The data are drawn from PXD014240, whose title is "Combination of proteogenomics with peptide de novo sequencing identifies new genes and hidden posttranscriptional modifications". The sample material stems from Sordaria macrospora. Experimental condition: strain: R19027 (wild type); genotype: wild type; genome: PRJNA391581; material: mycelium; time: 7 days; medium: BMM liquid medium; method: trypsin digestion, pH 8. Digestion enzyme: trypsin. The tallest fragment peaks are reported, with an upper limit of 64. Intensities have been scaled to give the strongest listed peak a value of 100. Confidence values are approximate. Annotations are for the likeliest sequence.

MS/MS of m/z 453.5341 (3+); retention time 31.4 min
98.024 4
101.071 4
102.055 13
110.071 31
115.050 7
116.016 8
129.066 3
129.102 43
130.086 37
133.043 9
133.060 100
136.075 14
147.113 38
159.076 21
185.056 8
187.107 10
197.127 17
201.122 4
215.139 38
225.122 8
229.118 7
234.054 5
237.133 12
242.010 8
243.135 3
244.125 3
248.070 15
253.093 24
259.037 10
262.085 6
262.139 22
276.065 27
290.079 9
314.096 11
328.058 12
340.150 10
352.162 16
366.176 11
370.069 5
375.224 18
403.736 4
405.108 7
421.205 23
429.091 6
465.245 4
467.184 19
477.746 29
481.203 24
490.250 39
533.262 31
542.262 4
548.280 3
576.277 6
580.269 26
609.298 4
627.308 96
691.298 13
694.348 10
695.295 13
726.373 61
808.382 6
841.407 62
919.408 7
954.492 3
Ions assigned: {"y1 +K": 147.113, "y2 +D": 262.139, "y3 +I": 375.224, "y4 +D": 490.250, "y5 +H": 627.308, "y6 +V": 726.373, "y7 +D": 841.407, "y7(2+)": 421.205, "y8 +I": 954.492, "y8(2+)": 477.746, "y9(2+) +E": 542.262, "b2 +DC(cam)": 276.065, "b3 +E": 405.108, "y1-18": 129.102, "y1-17": 130.086, "y2-18": 244.125, "y5-18": 609.298, "y9-18(2+)": 533.262, "a2": 248.070, "internal ID-28": 201.122, "internal EI-28": 215.139, "internal EI-18": 225.122, "internal ID": 229.118, "internal VH": 237.133, "internal EI": 243.135, "internal HD": 253.093, "internal C(cam)E-28": 262.085, "internal C(cam)E": 290.079, "internal DVH": 352.162, "internal HDI": 366.176, "internal IDVH": 465.245, "internal HDID": 481.203, "imm. E": 102.055, "imm. H": 110.071, "imm. C(cam)": 133.043}
Best hit: DC(cam)EIDVHDIDK
Certainty: confident
Modifications: carbamidomethylation on C2 | Chemical formula: C55H87N15O23S | Theoretical neutral mass: 1357.5820 Da | Mass error: -1.1 ppm | Bond coverage: 9 of 10